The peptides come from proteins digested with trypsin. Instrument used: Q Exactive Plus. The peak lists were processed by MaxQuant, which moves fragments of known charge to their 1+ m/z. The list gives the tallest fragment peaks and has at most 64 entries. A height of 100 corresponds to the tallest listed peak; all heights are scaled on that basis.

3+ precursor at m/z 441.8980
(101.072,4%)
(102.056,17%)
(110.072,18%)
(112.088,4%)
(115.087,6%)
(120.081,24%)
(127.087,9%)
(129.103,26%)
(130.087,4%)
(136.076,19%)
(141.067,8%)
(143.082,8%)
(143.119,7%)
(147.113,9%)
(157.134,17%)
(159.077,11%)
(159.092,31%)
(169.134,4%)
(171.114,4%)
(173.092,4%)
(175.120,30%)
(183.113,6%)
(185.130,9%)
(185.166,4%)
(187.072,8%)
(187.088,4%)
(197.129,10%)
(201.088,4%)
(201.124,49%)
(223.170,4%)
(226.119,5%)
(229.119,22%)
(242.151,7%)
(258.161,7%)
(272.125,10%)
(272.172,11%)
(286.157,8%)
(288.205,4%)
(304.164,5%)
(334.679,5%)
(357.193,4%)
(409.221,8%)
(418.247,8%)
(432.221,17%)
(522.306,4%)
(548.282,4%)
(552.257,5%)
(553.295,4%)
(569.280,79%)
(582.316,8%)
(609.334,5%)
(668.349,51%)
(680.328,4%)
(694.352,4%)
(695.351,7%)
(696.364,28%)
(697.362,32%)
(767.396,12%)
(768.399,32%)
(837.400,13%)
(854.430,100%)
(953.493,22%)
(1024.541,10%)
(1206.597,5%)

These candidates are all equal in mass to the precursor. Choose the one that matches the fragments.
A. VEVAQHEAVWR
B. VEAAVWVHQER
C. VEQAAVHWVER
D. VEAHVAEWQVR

B.

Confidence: near certain
What each peak is:
101.072 Imm-Q
102.056 Imm-E
110.072 Imm-H
112.088 Imm-R-NH3
115.087 int AA-CO
143.082 int AA
143.119 int AV-CO
159.092 Imm-W
171.114 int AV
173.092 int EA-CO
175.120 y1
201.088 int EA
201.124 a2
229.119 b2
242.151 int AAV
258.161 int VW-CO
272.125 int EAA
286.157 int VW
304.164 y2
334.679 y5^2
357.193 int AVW
432.221 y3
552.257 y4-NH3
569.280 y4
668.349 y5
837.400 y6-NH3
854.430 y6
953.493 y7
1024.541 y8
1206.597 y10-H2O